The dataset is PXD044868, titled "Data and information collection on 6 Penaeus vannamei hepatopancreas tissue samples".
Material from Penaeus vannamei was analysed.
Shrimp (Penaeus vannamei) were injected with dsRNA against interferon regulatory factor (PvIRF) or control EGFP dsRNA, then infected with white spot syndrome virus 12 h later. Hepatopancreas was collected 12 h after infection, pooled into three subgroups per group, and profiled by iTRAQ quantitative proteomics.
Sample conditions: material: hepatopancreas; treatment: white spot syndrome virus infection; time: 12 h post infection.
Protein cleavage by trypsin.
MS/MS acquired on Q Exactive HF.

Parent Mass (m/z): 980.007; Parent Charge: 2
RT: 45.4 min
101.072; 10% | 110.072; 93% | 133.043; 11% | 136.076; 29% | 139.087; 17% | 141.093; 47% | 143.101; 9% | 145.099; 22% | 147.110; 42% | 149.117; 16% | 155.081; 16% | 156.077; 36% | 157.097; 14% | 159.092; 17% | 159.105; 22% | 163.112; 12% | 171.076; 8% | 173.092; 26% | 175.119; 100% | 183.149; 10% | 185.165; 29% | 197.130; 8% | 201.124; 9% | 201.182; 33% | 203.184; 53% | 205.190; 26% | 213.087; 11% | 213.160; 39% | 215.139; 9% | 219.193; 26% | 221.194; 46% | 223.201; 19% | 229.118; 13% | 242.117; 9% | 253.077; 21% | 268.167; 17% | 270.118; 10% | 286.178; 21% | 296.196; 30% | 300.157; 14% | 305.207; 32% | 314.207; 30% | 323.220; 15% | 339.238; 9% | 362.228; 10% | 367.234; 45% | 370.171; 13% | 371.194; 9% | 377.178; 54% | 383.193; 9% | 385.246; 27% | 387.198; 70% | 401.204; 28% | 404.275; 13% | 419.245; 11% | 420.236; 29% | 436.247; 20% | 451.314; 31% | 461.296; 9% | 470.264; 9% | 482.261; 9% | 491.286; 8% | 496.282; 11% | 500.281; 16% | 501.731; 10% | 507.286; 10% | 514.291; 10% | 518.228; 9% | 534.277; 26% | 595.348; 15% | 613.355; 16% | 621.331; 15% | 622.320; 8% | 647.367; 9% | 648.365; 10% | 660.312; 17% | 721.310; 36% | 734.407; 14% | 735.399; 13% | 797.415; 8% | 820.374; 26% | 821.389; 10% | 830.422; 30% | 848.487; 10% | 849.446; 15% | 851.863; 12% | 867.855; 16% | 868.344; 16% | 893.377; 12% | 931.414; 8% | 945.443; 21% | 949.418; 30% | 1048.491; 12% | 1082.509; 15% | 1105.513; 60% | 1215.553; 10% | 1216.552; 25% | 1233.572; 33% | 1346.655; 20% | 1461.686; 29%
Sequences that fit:
  VLTAIDIQGVEVGTADSDR	0.99
Elemental formula: C82H139N23O32 | Matched intensity: 36% | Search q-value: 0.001 | Species: Penaeus vannamei | Precursor neutral mass: 1957.999 Da | Stretches of unproven order: V1-L2, G13-D16, S17-D18
Interpreted peaks:
m/z 175.119: y1 +R
m/z 377.178: y3 +SD
m/z 721.310: y7
m/z 820.374: y8 +V
m/z 949.418: y9 +E
m/z 1048.491: y10 +V
m/z 1105.513: y11 +G
m/z 1233.572: y12 +Q
m/z 1346.655: y13 +I
m/z 1461.686: y14 +D
m/z 213.160: b2 +VL
m/z 314.207: b3 +T
m/z 385.246: b4 +A
m/z 613.355: b6 +ID
m/z 931.414: y9-H2O
m/z 1215.553: y12-H2O
m/z 1216.552: y12-NH3
m/z 296.196: b3-H2O
m/z 367.234: b4-H2O
m/z 595.348: b6-H2O
m/z 185.165: a2
m/z 268.167: LTA-H2O internal
m/z 286.178: LTA internal
m/z 300.157: AID internal
m/z 401.204: TAID internal
m/z 470.264: IDIQ internal
m/z 101.072: Imm-Q